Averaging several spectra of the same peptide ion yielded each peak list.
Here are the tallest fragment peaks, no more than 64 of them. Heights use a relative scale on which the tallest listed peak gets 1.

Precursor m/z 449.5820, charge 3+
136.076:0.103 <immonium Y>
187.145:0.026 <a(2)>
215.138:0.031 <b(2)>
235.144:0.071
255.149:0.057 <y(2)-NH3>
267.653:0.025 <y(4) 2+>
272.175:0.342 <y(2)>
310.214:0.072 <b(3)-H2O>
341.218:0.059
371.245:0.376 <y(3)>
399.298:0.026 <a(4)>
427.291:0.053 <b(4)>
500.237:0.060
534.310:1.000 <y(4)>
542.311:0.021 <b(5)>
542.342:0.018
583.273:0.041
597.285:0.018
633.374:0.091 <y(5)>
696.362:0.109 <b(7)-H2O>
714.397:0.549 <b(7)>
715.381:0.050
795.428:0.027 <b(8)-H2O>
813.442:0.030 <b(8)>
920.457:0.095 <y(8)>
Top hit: LTLVDGDVYVPR
Probability: 0.99
Next best: none
Elemental formula: C61H99N15O19
Intensity explained: 91%
Backbone bonds with an ion: 7 of 11
Order not fixed by the main ion series: L1-T2, L3-V4, G6-D7, P11-R12

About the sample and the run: Material from Zea mays was analysed. Method used for fragmentation: CID.